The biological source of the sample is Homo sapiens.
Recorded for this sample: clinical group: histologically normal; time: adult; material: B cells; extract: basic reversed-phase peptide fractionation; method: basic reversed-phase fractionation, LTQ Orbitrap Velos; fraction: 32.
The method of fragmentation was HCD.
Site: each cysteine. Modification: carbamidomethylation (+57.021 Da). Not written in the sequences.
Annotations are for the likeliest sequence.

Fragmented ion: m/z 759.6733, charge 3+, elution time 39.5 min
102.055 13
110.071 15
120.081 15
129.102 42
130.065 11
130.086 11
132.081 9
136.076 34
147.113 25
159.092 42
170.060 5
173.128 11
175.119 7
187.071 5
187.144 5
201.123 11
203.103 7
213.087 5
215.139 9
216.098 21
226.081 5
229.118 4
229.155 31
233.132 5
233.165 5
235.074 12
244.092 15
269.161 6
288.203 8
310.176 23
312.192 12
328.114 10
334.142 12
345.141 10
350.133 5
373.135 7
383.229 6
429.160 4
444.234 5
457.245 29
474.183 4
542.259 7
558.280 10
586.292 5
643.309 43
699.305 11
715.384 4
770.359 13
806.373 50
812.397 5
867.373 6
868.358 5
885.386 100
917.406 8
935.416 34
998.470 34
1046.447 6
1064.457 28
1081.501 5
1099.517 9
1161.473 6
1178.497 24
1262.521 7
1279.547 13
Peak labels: 102.055 imm E | 120.081 imm F | 129.102 y1-18 | 130.086 y1-17 | 136.076 imm Y | 147.113 y1 | 159.092 imm W | 187.071 int GE | 187.144 int IT-28 | 201.123 int DI-28 | 213.087 int PD | 215.139 int IT | 216.098 int TN | 226.081 int NE-18 | 229.118 int DI | 244.092 int NE | 310.176 y2 | 328.114 int PDD | 334.142 int GEF | 345.141 int TNE | 350.133 int EYG | 373.135 int NEE | 444.234 b3 | 457.245 y3 | 474.183 int TNEE | 558.280 b4 | 586.292 y4 | 643.309 y5 | 770.359 b6 | 806.373 y6 | 867.373 b7-18 | 868.358 b7-17 | 885.386 b7 | 935.416 y7 | 998.470 b8 | 1046.447 y8-18 | 1064.457 y8 | 1081.501 b9-18 | 1099.517 b9 | 1161.473 y9-17 | 1178.497 y9 | 1262.521 y10-17 | 1279.547 y10
Proposed peptides:
  WTRNPDDITNEEYGEFYK, probability 99%
Modifications: none | Molecular formula: C102H141N25O35 | Error: -1.8 ppm | Bonds covered: 14 of 17 | From protein: Heat shock protein HSP 90-alpha (HSP90AA1, P07900) | Residues: 297-314 | Neutral mass: 2275.998 Da | Order taken from the database: W1-R3, P5-D6